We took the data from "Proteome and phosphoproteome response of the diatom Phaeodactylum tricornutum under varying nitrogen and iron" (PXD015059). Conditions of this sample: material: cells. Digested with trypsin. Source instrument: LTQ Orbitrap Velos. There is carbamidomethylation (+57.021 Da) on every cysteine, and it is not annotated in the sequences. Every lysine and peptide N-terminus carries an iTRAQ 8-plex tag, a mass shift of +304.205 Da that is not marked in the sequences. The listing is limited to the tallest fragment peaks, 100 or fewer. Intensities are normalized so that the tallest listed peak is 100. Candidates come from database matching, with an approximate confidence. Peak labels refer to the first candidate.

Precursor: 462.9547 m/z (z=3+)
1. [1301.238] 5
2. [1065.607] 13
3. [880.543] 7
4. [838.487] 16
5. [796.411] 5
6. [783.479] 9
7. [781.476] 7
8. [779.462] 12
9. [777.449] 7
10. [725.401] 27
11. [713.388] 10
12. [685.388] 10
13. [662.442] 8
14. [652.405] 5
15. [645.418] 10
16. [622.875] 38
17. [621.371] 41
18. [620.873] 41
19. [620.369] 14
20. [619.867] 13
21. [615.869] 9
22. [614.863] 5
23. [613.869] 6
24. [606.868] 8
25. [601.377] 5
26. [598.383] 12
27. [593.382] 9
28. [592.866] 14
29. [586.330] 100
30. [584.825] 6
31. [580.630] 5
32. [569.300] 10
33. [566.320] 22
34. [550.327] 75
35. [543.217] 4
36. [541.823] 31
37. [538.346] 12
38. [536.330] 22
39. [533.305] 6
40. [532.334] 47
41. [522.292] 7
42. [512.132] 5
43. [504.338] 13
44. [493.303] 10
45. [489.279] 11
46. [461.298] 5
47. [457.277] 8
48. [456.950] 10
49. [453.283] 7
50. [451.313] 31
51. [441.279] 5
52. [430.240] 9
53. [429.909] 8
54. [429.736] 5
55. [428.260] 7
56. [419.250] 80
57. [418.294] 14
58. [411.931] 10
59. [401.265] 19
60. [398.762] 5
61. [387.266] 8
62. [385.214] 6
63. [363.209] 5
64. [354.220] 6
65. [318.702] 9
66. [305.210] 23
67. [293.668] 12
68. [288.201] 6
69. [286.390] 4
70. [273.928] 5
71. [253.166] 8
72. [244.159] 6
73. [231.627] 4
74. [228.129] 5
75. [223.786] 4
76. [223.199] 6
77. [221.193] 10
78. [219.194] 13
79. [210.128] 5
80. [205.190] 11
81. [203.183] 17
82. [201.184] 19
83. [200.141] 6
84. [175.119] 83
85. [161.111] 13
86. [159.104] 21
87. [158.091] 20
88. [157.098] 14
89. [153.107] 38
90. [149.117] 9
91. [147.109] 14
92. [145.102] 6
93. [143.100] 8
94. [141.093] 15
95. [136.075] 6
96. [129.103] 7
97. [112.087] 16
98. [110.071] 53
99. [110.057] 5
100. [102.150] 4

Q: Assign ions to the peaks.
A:
- imm R-NH3, 112.087
- y_1-NH3, 158.091
- y_1, 175.119
- y_2, 288.201
- y_5++, 293.668
- whole tag, 305.210
- y_6-NH3++, 363.209
- y_3-NH3, 385.214
- b_4++, 401.265
- b_1, 419.250
- y_7++, 428.260
- b_5-NH3++, 441.279
- p-H2O+++, 456.950
- p-NH3+++, 457.277
- y_4, 489.279
- b_6++, 493.303
- a_2, 504.338
- b_2, 532.334
- b_7-NH3++, 541.823
- b_7++, 550.327
- y_5-NH3, 569.300
- y_5, 586.330
- b_8++, 606.868
- b_3, 645.418
- y_6-NH3, 725.401
- y_7-NH3, 838.487

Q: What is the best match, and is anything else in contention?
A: {"NLLRPSNIR": "very strong"}

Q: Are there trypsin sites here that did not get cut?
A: No site was missed.